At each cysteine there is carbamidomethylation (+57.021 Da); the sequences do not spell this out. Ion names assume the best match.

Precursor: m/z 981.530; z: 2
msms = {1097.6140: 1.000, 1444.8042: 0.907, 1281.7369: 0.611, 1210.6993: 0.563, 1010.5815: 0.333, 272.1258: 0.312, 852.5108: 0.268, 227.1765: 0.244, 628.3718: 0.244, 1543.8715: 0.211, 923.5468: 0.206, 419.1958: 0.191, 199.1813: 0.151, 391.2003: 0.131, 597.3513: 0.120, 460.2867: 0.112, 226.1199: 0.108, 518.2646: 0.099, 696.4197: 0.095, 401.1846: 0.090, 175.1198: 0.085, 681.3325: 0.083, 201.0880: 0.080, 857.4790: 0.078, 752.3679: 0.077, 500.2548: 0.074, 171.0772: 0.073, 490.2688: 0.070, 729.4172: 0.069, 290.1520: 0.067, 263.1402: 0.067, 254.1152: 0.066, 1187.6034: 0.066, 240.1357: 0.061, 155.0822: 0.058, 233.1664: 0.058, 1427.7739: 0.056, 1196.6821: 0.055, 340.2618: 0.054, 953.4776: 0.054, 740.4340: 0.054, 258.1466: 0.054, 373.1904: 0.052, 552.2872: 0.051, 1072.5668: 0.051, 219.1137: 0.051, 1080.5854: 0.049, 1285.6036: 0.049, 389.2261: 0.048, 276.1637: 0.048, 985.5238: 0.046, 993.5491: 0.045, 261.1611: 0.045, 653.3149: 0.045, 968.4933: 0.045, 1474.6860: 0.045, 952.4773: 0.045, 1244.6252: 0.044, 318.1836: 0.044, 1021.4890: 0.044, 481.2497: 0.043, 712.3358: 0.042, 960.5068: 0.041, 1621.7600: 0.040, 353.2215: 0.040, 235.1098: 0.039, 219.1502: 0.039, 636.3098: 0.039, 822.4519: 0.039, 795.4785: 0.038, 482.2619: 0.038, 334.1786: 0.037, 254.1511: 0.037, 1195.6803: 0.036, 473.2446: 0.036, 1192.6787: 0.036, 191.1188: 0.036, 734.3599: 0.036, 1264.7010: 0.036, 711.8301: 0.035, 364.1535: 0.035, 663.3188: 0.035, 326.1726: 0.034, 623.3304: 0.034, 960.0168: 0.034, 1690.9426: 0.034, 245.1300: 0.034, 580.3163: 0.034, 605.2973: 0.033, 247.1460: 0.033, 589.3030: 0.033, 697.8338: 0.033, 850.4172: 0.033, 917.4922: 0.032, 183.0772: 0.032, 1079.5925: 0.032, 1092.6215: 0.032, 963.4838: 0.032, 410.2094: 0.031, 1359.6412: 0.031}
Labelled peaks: 175.1198 y1; 183.0772 b2-H2O; 191.1188 int(AF-CO); 201.0880 b2; 219.1137 int(AF); 219.1502 int(FV-CO); 235.1098 int(YA); 247.1460 int(FV); 254.1152 b3-H2O; 263.1402 int(VY); 272.1258 b3; 290.1520 int(AAF); 318.1836 int(AFV); 334.1786 int(VYA); 391.2003 a4; 401.1846 b4-H2O; 410.2094 int(FVY); 419.1958 b4; 460.2867 y4; 481.2497 int(AFVY); 490.2688 a5; 500.2548 b5-H2O; 518.2646 b5; 597.3513 y5; 663.3188 b6-H2O; 681.3325 b6; 696.4197 y6; 734.3599 b7-H2O; 752.3679 b7; 852.5108 y8; 923.5468 y9; 952.4773 b9; 993.5491 y10-NH3; 1010.5815 y10; 1080.5854 y11-NH3; 1097.6140 y11; 1192.6787 y12-H2O; 1210.6993 y12; 1264.7010 y13-NH3; 1281.7369 y13; 1427.7739 y14-NH3; 1444.8042 y14; 1543.8715 y15; 1690.9426 y16
Candidates, best first:
#1 EAAFVYAISSAGVVHAITR | 0.99
Modified residues: none
Molecular formula: C89H140N24O26
Calculated monoisotopic mass: 1961.0371 Da
Explained intensity: 69%
Backbone bonds with an ion: 14 of 18
Species: Homo sapiens
Measured neutral mass: 1961.045 Da
Stretches of unproven order: E1-A2, G12-V13, A16-T18

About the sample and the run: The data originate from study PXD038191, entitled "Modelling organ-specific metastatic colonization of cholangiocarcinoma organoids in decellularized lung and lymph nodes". Organism: Homo sapiens. The sample: material: decellularized lung tissue. Digest: trypsin. Acquisition: HCD on Orbitrap Fusion Lumos.